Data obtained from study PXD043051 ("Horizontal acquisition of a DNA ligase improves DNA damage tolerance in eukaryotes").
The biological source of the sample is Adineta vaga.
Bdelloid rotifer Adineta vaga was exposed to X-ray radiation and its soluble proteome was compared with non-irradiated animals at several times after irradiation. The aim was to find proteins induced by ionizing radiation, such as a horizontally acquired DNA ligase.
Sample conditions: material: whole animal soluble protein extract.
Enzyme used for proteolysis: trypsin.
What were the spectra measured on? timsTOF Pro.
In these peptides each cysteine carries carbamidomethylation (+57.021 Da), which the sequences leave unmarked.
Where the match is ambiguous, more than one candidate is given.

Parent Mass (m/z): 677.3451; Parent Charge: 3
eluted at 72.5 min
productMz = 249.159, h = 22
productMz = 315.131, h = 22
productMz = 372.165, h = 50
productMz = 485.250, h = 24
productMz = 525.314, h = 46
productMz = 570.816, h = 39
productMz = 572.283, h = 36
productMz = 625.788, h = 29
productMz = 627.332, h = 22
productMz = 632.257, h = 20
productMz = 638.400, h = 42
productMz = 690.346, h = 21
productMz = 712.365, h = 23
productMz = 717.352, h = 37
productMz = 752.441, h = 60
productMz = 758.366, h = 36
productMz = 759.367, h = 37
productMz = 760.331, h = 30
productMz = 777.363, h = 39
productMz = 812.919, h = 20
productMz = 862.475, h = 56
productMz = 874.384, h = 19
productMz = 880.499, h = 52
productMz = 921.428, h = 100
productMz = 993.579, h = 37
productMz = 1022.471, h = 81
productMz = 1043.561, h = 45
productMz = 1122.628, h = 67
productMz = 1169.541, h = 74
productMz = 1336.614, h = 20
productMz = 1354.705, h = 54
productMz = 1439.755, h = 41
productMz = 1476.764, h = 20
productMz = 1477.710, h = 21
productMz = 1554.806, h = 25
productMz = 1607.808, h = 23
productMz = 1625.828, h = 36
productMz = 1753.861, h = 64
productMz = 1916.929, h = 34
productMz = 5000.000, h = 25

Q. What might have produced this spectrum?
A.
#1 LYEANWMELQNLGHIAK (prob. 0.99)

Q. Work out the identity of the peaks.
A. a2 249.159 | internal EAN 315.131 | internal ANW 372.165 | y5 525.314 | y11++ 627.332 | y6 638.400 | y7 752.441 | b6-NH3 760.331 | b6 777.363 | y14++ 812.919 | y8 880.499 | y9 993.579 | y10 1122.628 | y12 1439.755 | y14-NH3 1607.808 | y15 1753.861 | y16 1916.929